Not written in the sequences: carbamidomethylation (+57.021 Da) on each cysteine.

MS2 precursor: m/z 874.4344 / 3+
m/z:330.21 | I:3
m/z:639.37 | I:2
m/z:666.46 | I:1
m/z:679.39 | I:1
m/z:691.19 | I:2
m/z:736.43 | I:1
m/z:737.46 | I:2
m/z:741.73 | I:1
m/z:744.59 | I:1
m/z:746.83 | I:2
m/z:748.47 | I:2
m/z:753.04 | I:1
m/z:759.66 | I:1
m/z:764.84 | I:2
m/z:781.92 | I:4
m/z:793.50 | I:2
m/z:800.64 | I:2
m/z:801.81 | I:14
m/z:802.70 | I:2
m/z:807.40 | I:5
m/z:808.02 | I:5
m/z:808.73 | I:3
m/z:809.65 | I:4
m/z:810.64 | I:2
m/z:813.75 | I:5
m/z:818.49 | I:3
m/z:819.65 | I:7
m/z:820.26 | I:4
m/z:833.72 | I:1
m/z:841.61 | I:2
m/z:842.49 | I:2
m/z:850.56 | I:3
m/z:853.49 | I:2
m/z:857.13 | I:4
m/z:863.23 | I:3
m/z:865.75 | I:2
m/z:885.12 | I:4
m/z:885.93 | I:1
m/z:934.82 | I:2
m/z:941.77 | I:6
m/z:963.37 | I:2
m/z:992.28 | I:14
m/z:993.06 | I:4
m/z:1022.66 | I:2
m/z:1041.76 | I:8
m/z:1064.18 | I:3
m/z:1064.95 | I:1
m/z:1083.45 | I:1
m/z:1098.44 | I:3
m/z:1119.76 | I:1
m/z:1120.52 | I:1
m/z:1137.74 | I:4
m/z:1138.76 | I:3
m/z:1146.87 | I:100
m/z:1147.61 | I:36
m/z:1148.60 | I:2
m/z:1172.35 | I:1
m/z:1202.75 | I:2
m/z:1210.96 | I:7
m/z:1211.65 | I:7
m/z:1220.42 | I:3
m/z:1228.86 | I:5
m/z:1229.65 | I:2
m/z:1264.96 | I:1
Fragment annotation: 850.56 (y7), 885.12 (y16^2), 941.77 (y17^2), 992.28 (y18^2), 1041.76 (y19^2), 1146.87 (y21^2), 1210.96 (y22^2), 330.21 (b3), 800.64 (b15^2), 1228.86 (b23^2), 801.81 (y22-18^3 or y22-17^3)
Possible sequences: {"SNQPIVTISADDKDDTANGPRFIF": 0.99}
PTMs: none
Chemical formula: C114H177N31O40
Calculated mass: 2620.2769 Da
Share of listed intensity explained: 51%
Cleavages seen: 9 of 23
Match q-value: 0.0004
Protein match: Cadherin-11 (CDH11, P55287)
Residues: 506-529
Organism: Homo sapiens
Observed mass: 2620.281 Da
Order not fixed by the main ion series: S1-N2, P4-I5, S9-D15, T16-A17, N18-I23

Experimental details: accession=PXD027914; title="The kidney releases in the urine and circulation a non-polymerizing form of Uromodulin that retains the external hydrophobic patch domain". The sample material stems from Homo sapiens. Sample conditions: method: Orbitrap Fusion Lumos, chymotrypsin digest, CID. Digestion of the proteins employed chymotrypsin. Fragmentation was done with CID. Fragment tolerance: 0.5 m/z.